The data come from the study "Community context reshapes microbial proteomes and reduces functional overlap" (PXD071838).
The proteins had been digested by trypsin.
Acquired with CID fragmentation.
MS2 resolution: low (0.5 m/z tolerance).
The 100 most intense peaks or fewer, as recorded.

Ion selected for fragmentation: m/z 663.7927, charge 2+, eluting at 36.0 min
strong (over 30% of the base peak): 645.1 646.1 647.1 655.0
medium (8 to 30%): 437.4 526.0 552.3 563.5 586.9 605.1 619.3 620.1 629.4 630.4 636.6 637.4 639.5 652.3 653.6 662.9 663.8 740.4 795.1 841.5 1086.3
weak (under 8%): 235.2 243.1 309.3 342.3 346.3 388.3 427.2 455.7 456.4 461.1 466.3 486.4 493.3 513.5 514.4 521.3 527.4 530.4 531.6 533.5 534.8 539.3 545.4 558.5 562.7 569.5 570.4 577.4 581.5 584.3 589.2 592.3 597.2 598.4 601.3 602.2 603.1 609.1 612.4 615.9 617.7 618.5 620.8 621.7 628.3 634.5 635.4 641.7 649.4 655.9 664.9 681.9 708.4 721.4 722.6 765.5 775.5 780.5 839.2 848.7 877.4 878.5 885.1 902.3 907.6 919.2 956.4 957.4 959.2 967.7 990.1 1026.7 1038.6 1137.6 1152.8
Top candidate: QIEDTTSDFDR, secure, 99%
Mods: none; Formula: C54H83N15O24; Species: Butyrivibrio fibrisolvens
Assigned peaks:
ion	m/z
y3	437.4
b4	486.4
y4	552.3
b5-17	570.4
y5	639.5
parent-18(2+)	655.0
y6	740.4
b7	775.5
y7	841.5